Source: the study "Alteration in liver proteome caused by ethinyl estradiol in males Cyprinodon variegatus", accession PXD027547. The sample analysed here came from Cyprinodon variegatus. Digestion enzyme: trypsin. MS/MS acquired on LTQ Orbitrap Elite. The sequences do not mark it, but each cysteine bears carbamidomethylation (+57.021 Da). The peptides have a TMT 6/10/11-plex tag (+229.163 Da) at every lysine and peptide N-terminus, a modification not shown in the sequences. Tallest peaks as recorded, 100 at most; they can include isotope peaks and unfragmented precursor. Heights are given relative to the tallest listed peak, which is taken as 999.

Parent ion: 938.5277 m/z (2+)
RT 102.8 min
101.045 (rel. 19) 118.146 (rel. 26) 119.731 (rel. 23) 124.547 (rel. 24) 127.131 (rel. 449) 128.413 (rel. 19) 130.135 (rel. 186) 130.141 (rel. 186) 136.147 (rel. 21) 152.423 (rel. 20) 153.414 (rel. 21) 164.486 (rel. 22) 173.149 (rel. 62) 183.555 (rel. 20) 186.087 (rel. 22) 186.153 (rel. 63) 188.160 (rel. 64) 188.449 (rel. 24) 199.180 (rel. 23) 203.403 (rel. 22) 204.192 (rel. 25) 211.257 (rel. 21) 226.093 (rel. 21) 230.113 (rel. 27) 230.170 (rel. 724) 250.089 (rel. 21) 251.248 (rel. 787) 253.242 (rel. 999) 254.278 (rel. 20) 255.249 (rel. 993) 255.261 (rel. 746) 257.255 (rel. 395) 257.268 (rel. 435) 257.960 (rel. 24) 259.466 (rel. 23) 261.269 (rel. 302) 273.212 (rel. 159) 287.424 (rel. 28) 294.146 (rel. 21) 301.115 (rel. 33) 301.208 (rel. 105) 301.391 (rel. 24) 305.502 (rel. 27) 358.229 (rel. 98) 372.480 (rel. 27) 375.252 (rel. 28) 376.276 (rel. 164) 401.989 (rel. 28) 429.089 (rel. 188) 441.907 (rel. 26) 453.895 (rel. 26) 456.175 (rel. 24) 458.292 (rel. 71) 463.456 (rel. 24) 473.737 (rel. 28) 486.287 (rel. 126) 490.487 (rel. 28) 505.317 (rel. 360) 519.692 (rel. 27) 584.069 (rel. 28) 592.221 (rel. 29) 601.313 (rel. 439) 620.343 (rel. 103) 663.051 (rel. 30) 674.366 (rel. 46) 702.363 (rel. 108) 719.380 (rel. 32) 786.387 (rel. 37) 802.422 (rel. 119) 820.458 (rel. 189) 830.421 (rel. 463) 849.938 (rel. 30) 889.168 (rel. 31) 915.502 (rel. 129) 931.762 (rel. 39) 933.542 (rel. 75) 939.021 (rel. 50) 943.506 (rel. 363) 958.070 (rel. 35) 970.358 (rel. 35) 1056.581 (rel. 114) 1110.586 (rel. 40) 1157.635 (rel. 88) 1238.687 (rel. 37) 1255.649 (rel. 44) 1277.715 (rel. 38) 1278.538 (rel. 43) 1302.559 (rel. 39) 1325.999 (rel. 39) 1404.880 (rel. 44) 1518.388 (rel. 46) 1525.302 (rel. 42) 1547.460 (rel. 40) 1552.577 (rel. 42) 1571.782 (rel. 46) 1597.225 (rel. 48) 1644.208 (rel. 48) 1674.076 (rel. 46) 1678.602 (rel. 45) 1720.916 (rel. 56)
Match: AGQDTQLITVDEK
Confidence: 0.99
Error: +2.8 ppm
Intensity explained: 40%
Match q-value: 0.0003
Taxon: Cyprinodon variegatus
Fragment ions:
- tag ion, 230.17
- b6, 830.42
- reporter ion, 127.13
- b4, 601.31
- b7, 943.51
- y2, 505.32
- y5, 820.46
- reporter ion, 130.14
- reporter ion, 130.14
- y1, 376.28
- a1, 273.21
- b3, 486.29
- a6, 802.42
- b8, 1056.58
- b5, 702.36
- b1, 301.21
- y3, 620.34
- b2, 358.23
- b9, 1157.64
- y6, 933.54
- a3, 458.29
- a5, 674.37
- b10-H2O, 1238.69
- internal GQD, 301.12